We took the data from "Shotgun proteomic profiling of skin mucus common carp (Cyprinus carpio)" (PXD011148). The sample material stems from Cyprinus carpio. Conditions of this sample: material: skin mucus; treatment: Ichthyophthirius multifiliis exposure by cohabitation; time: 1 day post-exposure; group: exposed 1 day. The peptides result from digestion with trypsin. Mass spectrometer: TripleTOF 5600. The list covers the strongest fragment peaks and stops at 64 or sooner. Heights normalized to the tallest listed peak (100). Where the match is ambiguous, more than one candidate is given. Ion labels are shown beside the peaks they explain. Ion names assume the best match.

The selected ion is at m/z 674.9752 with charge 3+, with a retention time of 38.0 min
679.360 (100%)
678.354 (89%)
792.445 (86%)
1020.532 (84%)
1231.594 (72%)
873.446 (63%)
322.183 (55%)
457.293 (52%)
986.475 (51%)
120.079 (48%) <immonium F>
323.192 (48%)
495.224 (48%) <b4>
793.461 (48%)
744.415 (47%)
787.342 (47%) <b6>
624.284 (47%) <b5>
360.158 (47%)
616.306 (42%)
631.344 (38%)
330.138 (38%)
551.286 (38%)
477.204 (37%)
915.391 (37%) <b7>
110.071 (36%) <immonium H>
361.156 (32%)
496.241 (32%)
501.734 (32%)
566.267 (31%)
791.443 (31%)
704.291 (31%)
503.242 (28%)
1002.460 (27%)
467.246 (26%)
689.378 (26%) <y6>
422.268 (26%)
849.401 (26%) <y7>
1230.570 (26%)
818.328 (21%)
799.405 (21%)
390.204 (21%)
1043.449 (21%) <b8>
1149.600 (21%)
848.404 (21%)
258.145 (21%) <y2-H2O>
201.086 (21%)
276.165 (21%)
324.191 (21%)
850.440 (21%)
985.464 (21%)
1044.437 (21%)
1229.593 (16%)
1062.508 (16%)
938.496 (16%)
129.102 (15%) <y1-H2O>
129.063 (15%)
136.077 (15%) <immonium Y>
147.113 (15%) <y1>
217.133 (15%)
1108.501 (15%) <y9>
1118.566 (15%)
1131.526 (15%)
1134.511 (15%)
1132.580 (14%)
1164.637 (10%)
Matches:
1. [Gln->pyro-Glu]-QVFHEYQQMC[Carbamidomethyl]GKDIEK, 90%
Chemical formula: C88H131N23O28S2; Bond coverage: 8 of 15; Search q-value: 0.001; Precursor neutral mass: 2021.904 Da
Likely interfering peptide: IAHVEQIPFDASSLHNNK (3+), giving 322.183: b3, 678.354: b6, 799.405: y7, 985.464: y9